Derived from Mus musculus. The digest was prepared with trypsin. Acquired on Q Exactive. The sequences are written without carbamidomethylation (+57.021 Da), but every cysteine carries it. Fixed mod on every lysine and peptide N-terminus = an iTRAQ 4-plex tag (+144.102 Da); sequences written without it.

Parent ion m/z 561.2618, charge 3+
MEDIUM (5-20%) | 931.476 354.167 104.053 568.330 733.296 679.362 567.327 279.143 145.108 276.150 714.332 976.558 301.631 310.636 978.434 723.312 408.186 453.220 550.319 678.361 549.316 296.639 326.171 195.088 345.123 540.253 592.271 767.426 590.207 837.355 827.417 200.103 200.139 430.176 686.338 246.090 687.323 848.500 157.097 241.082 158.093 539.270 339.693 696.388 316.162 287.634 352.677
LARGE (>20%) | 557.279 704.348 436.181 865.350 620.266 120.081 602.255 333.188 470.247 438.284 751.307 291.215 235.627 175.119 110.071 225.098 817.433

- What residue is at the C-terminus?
  Arginine, R.

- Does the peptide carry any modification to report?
  None to report.

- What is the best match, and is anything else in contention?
  MCPSMNLFSHGTR
P(correct): 0.99
Could also be: none

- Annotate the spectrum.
  175.119 y1, 333.188 y3, 470.247 y4, 235.627 y4(2+), 557.279 y5, 279.143 y5(2+), 704.348 y6, 352.677 y6(2+), 817.433 y7, 931.476 y8, 276.150 b1, 436.181 b2, 620.266 b4, 751.307 b5, 865.350 b6, 978.434 b7, 158.093 y1-NH3, 316.162 y3-NH3, 453.220 y4-NH3, 539.270 y5-H2O, 540.253 y5-NH3, 686.338 y6-H2O, 687.323 y6-NH3, 602.255 b4-H2O, 733.296 b5-H2O, 408.186 a2, 592.271 a4, 723.312 a5, 837.355 a6, 195.088 internal HG, 225.098 internal SH, 246.090 internal MN, 345.123 internal CPS, 430.176 internal PSMN, 104.053 imm M, 110.071 imm H, 120.081 imm F, 145.108 tag ion

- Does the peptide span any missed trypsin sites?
  None present.

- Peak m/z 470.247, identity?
  The identity of the m/z 470.247 peak is y4: the last 4 residues (HGTR), charge 1+.

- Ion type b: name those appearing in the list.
  b1, b2, b4, b5, b6 and b7.

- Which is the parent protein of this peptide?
  Acrosomal protein SP-10 (Acrv1, P50289), residues 234 to 246.